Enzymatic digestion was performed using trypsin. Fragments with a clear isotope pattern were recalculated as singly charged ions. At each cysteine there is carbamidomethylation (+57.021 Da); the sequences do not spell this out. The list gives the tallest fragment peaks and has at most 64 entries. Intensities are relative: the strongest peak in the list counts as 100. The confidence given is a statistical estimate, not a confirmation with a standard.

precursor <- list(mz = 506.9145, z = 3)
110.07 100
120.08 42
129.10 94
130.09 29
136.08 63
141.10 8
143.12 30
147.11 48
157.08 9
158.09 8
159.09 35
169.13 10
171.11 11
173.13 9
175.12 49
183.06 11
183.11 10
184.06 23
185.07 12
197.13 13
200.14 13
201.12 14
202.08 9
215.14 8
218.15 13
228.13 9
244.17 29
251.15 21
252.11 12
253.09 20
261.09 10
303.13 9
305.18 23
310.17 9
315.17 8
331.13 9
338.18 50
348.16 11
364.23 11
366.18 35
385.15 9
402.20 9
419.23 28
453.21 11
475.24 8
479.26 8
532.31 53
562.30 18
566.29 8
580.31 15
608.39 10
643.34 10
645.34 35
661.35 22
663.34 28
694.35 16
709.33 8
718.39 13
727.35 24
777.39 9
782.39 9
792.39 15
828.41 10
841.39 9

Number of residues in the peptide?
Residues: 13.

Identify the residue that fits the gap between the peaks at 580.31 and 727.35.
They sit 147.04 apart, and that matches methionine (M) with oxidation (residue mass 147.04).

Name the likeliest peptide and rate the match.
LDHLTM(ox)MEINSAK
Confidence: 99%
Other contenders: none

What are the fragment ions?
immonium H 110.07
y1-H2O 129.10
y5 532.31
a3 338.18
y1 147.11
b3 366.18
y1-NH3 130.09
y4 419.23
b6-CH4SO 663.34
b6 727.35
y3 305.18
y6 661.35
internal-HL 251.15
internal-DH 253.09
b5-H2O 562.30
b5 580.31
y7 792.39
a2 201.12
internal-LT-H2O 197.13
y2 218.15
y2-H2O 200.14
b3-H2O 348.16
y6-H2O 643.34
internal-ME 261.09
internal-NS 202.08
internal-IN 228.13
y4-NH3 402.20
b4 479.26
b6-H2O 709.33
internal-INS 315.17
internal-LT 215.14

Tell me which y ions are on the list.
y1, y2, y3, y4, y5, y6 and y7.